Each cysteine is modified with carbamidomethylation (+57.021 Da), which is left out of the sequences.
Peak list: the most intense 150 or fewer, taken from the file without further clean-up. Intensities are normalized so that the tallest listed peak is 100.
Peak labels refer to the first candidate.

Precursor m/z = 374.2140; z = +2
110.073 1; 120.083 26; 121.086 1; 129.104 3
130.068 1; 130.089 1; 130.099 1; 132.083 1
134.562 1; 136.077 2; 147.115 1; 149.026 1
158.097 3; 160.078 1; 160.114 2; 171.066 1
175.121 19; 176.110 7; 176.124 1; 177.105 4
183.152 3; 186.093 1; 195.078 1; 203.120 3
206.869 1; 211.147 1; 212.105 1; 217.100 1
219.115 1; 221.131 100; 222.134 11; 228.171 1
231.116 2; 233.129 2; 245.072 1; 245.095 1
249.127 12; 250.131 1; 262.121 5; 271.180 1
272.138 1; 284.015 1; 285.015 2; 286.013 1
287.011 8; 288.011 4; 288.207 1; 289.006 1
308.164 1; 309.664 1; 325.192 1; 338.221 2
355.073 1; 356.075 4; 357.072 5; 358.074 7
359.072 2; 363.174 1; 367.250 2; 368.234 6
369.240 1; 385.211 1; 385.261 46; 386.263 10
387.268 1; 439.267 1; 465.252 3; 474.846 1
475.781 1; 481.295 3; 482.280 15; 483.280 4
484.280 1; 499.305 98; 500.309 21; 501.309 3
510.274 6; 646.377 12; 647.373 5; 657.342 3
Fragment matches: 221.131 = a2 | 499.305 = y4 | 385.261 = y3 | 120.083 = imm F | 500.309 = y4 iso1 | 175.121 = y1 | 482.280 = y4-NH3 | 249.127 = b2 | 646.377 = y5 | 222.134 = a2 iso1 | 386.263 = y3 iso1 | 368.234 = y3-NH3 | 262.121 = int(FN) | 483.280 = y4-NH3 iso1 | 501.309 = y4 iso2 | 158.097 = y1-NH3 | 183.152 = int(PI-CO) | 481.295 = y4-H2O | 231.116 = b2-H2O | 367.250 = y3-H2O | 211.147 = int(PI) | 288.207 = y2 | 271.180 = y2-NH3 | 176.124 = y1 iso1 | 387.268 = y3 iso2 | 250.131 = b2 iso1 | 212.105 = int(NP) | 363.174 = b3 | 325.192 = int(NPI) | 369.240 = y3-NH3 iso1 | 121.086 = imm F iso1 | 484.280 = y4-NH3 iso2
First choice: TFNPIR, 0.99
Mods: none
Molecular formula: C34H54N10O9
Precursor error: +7.9 ppm
Matched intensity: 81%
Source protein: Tyrosine aminotransferase (TAT, P17735)
Position in protein: 52-57
Species: Homo sapiens

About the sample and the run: The origin of the sample is Homo sapiens. Digestion enzyme: trypsin. Fragmentation method: HCD.